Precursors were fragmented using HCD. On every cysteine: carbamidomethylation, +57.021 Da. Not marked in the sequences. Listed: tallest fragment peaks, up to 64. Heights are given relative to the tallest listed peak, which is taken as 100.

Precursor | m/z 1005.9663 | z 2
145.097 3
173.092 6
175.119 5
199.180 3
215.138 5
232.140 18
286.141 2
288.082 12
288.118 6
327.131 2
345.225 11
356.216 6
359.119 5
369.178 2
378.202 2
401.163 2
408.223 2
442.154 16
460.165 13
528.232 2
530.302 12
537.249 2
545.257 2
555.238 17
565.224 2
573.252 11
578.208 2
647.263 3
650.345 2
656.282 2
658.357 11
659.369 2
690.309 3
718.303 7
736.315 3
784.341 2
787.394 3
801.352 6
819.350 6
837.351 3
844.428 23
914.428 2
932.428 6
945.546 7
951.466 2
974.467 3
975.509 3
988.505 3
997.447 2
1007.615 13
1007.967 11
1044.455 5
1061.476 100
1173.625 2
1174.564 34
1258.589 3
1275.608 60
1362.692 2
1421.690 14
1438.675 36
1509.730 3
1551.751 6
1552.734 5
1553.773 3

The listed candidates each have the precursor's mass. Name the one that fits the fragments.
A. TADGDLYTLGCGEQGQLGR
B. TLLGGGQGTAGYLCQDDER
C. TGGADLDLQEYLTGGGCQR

Answer: A
Count the b and y ions that match: 18 for A, 2 for B and 1 for C.

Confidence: 0.99
Matched peaks: 175.119 [y1], 232.140 [y2], 345.225 [y3], 530.302 [y5], 658.357 [y6], 787.394 [y7], 844.428 [y8], 1061.476 [y10], 1174.564 [y11], 1275.608 [y12], 1438.675 [y13], 1551.751 [y14], 173.092 [b2], 288.118 [b3], 460.165 [b5], 573.252 [b6], 736.315 [b7], 837.351 [b8], 1044.455 [y10-17], 1258.589 [y12-17], 327.131 [b4-18], 442.154 [b5-18], 555.238 [b6-18], 718.303 [b7-18], 819.350 [b8-18], 932.428 [b9-18], 145.097 [a2], 545.257 [a6], 997.447 [precursor-17(2+)], 215.138 [internal TL], 286.141 [internal GDL], 288.082 [internal DGD], 359.119 [internal ADGD], 378.202 [internal LYT], 401.163 [internal DGDL]